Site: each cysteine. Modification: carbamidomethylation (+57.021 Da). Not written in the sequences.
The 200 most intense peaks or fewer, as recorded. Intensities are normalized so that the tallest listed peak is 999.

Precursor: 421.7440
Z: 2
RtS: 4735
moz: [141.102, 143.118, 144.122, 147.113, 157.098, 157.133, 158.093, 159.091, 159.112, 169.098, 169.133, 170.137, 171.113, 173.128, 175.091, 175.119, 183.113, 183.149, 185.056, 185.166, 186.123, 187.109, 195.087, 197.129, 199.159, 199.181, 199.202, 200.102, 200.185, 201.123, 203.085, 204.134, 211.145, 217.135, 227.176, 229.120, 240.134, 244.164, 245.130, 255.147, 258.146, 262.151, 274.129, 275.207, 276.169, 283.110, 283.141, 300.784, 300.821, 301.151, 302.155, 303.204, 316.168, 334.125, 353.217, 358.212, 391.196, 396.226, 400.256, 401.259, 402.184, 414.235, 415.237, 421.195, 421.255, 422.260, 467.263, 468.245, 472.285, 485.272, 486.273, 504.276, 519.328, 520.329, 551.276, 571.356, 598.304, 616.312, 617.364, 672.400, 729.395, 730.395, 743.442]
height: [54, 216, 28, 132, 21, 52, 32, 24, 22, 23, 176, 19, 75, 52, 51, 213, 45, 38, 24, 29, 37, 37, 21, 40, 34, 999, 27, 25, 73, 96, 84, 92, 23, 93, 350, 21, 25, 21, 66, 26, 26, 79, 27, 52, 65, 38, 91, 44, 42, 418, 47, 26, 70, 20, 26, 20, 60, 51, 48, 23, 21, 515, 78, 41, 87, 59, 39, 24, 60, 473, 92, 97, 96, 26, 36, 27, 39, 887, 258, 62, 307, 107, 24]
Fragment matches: y1 +K 147.113 | y2 +G 204.134 | y3 +N[Ammonia-loss] 301.151 | y4 +I 414.235 | y5 +A 485.272 | y6 +M 616.312 | y7 +L 729.395 | b2 +IL 227.176 | b3 +M 358.212 | y2-H2O 186.123 | y2-NH3 187.109 | y3-H2O 283.141 | y4-H2O 396.226 | y5-NH3 468.245 | a2 199.181 | internal MA-CO 175.091 | internal MA 203.085 | internal LM-CO 217.135 | internal LM 245.130 | internal LMA 316.168 | a2 isotope 200.185 | y3 isotope 302.155 | y4 isotope 415.237 | y5 isotope 486.273 | y7 isotope 730.395
Candidates:
#1 ILMAIN[Ammonia-loss]GK (moderate)

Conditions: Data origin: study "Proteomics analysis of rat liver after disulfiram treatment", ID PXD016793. Taxonomy: Rattus norvegicus. Conditions of this sample: strain: Sprague-Dawley; material: liver; treatment: disulfiram; dose: 100 mg/kg body weight; medium: standard diet; time: 12 weeks. Enzyme used for proteolysis: trypsin. Instrument used: Q Exactive. Fragmentation used: HCD.